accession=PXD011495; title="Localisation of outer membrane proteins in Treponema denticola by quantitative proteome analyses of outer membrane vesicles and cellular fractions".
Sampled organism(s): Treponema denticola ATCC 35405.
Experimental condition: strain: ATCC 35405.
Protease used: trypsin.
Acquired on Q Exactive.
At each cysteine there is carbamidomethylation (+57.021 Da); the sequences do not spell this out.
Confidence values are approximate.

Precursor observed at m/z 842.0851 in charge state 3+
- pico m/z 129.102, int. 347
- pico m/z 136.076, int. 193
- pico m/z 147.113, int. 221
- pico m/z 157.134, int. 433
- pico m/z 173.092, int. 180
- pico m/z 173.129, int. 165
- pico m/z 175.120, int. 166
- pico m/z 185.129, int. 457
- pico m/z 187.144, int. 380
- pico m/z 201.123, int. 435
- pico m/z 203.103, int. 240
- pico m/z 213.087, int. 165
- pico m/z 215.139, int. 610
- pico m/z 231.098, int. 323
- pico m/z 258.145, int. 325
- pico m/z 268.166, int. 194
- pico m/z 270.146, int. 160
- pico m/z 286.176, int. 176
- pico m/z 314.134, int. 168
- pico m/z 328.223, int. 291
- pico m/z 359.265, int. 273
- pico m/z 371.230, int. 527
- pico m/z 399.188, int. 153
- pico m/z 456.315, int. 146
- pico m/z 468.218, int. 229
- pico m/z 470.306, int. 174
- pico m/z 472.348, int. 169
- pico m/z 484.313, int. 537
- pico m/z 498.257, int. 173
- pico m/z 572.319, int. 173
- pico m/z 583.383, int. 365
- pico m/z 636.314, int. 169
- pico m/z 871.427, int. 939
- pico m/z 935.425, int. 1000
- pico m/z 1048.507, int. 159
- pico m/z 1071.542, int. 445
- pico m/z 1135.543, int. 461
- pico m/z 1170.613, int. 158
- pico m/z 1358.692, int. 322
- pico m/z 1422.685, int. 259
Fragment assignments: 175.120: y1 +R | 636.314: y5 | 935.425: y8 +PSD | 468.218: y8(2+) | 1048.507: y9 +L | 1135.543: y10 +S | 1422.685: y13 +STV | 185.129: b2 +LA | 286.176: b3 +T | 572.319: y5-CH4SO | 871.427: y8-CH4SO | 1071.542: y10-CH4SO | 1170.613: y11-CH4SO | 1358.692: y13-CH4SO | 268.166: b3-H2O | 498.257: b5-H2O | 157.134: a2
Putative peptide: LATETASDITVSTVSLPSDEM(ox)KGR (probable, 90%)
Explained intensity: 47%; Source protein: Ribonuclease Y (rny, Q73R54); Protein positions: 190-213; Measured neutral mass: 2523.233 Da